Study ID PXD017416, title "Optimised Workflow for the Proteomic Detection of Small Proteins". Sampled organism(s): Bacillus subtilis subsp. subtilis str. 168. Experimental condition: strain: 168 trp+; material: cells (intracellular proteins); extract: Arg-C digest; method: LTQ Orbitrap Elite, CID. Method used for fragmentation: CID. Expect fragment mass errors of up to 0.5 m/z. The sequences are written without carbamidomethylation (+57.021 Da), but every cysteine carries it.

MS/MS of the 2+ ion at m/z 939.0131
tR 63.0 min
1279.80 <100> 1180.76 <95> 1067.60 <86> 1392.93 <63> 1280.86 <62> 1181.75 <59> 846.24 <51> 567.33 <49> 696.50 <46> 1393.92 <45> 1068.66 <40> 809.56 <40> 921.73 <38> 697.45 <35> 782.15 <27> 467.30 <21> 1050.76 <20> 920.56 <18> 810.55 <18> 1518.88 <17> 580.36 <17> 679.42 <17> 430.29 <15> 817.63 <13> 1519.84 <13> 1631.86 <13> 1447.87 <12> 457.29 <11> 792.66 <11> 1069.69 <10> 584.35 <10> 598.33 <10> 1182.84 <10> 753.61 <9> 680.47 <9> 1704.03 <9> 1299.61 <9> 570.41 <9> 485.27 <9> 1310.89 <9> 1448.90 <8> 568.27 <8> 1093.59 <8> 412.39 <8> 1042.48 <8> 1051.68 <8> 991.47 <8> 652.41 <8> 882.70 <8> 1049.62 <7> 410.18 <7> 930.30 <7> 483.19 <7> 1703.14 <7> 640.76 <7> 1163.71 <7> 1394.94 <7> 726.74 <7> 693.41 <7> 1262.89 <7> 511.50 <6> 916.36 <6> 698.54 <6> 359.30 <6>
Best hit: GEGAGIIVLEELEHALAR
Reliability: firm, 99%
Mods: none
Mass error: +3.3 ppm
Share of listed intensity explained: 72%
Backbone bonds with an ion: 15 of 17
Observed mass: 1876.012 Da
Peptide ends: one end was not made by the enzyme
Order not fixed by the main ion series: G1-E2
Fragment assignments:
1279.80 <100> [y11] 1180.76 <95> [y10] 1067.60 <86> [y9] 1392.93 <63> [y12] 1280.86 <62> [y11 M+1] 1181.75 <59> [?] 846.24 <51> [y16(2+)] 567.33 <49> [y5] 696.50 <46> [y6] 1393.92 <45> [y12 M+1] 1068.66 <40> [?] 809.56 <40> [y7] 921.73 <38> [?] 697.45 <35> [?] 782.15 <27> [y14(2+)] 467.30 <21> [b6-H2O] 1050.76 <20> [?] 920.56 <18> [y8-H2O] 810.55 <18> [?] 1518.88 <17> [b15] 580.36 <17> [b7-H2O] 679.42 <17> [b8-H2O or y6-NH3] 430.29 <15> [y4] 817.63 <13> [y15(2+)] 1519.84 <13> [b15 M+1] 1631.86 <13> [b16] 1447.87 <12> [b14] 457.29 <11> [a6] 792.66 <11> [b9-H2O or y7-NH3] 1069.69 <10> [?] 584.35 <10> [?] 598.33 <10> [b7] 1182.84 <10> [?] 753.61 <9> [y13(2+)] 680.47 <9> [?] 1704.03 <9> [b17 M+1] 1299.61 <9> [?] 570.41 <9> [a7] 485.27 <9> [b6] 1310.89 <9> [b13] 1448.90 <8> [b14 M+1] 568.27 <8> [y5 M+1] 1093.59 <8> [?] 412.39 <8> [y4-H2O] 1042.48 <8> [?] 1051.68 <8> [?] 991.47 <8> [?] 652.41 <8> [?] 882.70 <8> [?] 1049.62 <7> [y9-H2O] 410.18 <7> [?] 930.30 <7> [prec-H2O(2+)] 483.19 <7> [?] 1703.14 <7> [b17] 640.76 <7> [?] 1163.71 <7> [?] 1394.94 <7> [?] 726.74 <7> [?] 693.41 <7> [?] 1262.89 <7> [y11-NH3] 511.50 <6> [?] 916.36 <6> [?] 698.54 <6> [?] 359.30 <6> [y3]